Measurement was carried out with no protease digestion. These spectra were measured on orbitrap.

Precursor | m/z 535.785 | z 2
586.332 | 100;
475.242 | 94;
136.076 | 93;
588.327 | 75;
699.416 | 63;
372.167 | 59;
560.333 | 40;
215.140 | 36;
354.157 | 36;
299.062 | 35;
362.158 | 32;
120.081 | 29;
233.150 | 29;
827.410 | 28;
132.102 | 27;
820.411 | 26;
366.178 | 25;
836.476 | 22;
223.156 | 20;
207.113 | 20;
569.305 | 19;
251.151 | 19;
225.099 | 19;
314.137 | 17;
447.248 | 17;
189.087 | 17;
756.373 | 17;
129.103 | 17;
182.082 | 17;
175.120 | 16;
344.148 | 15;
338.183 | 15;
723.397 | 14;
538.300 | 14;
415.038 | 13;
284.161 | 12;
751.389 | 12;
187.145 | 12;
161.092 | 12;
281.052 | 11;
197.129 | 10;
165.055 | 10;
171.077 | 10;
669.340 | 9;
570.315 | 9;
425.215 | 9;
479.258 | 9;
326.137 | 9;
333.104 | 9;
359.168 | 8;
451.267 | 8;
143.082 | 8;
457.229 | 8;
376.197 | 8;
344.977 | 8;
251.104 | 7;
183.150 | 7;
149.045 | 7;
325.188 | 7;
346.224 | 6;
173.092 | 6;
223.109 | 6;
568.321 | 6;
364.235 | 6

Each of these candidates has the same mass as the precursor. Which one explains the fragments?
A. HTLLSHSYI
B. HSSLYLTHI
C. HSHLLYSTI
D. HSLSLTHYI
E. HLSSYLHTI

Answer: C

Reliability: 0.99
Assigned peaks: b4 at 475.242; immonium Y at 136.076; b5 at 588.327; a5 at 560.333; y2-H2O at 215.140; b3 at 362.158; y2 at 233.150; y1 at 132.102; b7-H2O at 820.411; b2 at 225.099; a4 at 447.248; b3-H2O at 344.148; int SHL at 338.183; a6 at 723.397; b6 at 751.389; b5-H2O at 570.315; int SHLL at 451.267; b4-H2O at 457.229; b6++ at 376.197; int HLL at 364.235